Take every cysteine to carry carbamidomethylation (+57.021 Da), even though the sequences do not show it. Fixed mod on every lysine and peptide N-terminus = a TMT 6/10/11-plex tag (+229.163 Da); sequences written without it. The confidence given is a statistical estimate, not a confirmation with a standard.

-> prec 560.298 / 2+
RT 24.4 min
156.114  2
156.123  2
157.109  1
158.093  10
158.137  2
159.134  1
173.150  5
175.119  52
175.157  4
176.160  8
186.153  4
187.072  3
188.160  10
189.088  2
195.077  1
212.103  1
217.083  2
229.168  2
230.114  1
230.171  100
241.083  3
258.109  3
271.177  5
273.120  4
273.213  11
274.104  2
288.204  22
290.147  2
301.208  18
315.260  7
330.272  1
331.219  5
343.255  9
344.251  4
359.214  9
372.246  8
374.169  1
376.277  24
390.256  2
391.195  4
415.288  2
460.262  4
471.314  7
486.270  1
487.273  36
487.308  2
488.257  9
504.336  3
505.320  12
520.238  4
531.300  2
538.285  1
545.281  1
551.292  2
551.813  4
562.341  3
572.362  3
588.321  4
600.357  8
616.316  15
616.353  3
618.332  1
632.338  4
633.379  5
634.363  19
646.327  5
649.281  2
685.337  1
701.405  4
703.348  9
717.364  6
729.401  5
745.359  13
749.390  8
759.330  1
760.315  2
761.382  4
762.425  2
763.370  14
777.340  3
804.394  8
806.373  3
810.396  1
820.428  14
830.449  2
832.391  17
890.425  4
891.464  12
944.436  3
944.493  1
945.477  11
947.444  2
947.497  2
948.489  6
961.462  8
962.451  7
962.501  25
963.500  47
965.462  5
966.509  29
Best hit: IQEETDR [98%]
Modified residues: only the fixed ones; Elemental formula: C43[13C]4H79N12[15N]O18; Explained intensity: 30%; Bond coverage: 6 of 6; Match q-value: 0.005; Source protein: V-type proton ATPase subunit a (Tcirg1, Q91W06); Protein's organism: Mus musculus; Precursor neutral mass: 1118.581 Da; Order not shown by the fragments: none
Peaks accounted for: 175.119 (y1), 290.147 (y2), 391.195 (y3), 520.238 (y4), 649.281 (y5), 777.340 (y6), 343.255 (b1), 471.314 (b2), 600.357 (b3), 729.401 (b4), 830.449 (b5), 945.477 (b6), 157.109 (y1-H2O), 158.093 (y1-NH3), 273.120 (y2-NH3), 374.169 (y3-NH3), 759.330 (y6-H2O), 760.315 (y6-NH3), 315.260 (a1), 572.362 (a3), 701.405 (a4), 551.292 (precursor-H2O++), 230.171 (cleaved tag)

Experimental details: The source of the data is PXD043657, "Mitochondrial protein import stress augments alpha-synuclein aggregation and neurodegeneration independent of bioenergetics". The analysed material came from Mus musculus. Sample conditions: material: spinal cord, Triton X-100 insoluble fraction; extract: 0.5% Triton X-100 insoluble fraction. The protein sample was treated with trypsin for digestion. Mass spectrometer used: Orbitrap Fusion Lumos.